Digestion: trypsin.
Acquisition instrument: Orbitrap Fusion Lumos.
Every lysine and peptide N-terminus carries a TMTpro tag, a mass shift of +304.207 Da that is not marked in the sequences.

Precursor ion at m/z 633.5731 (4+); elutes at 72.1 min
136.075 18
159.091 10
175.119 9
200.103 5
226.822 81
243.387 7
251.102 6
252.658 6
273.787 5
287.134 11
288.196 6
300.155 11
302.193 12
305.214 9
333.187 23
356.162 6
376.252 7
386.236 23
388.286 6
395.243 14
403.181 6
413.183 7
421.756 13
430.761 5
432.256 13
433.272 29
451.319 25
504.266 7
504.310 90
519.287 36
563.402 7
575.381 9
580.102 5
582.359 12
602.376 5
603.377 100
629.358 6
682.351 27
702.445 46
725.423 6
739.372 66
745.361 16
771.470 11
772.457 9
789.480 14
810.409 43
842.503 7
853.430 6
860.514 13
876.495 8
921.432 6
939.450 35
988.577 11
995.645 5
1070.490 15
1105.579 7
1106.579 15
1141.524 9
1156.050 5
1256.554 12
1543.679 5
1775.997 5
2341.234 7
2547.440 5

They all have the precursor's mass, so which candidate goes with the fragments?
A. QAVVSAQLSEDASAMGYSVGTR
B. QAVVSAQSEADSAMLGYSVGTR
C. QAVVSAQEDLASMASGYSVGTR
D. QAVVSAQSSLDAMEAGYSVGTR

QAVVSAQSSLDAMEAGYSVGTR, choice D.

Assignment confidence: secure
Identified fragments: 136.075: immonium Y, 175.119: y1, 200.103: internal AQ, 251.102: internal YS, 287.134: internal SAQ, 300.155: internal LDA, 305.214: whole tag, 333.187: y3, 403.181: internal SSLD, 432.256: y4, 433.272: b1, 504.310: b2, 519.287: y5, 575.381: a3, 603.377: b3, 682.351: y6, 702.445: b4, 739.372: y7, 771.470: b5-H2O, 772.457: b5-NH3, 789.480: b5, 810.409: y8, 842.503: b6-H2O, 860.514: b6, 921.432: y9-H2O, 939.450: y9, 988.577: b7, 1070.490: y10, 1141.524: y11, 1256.554: y12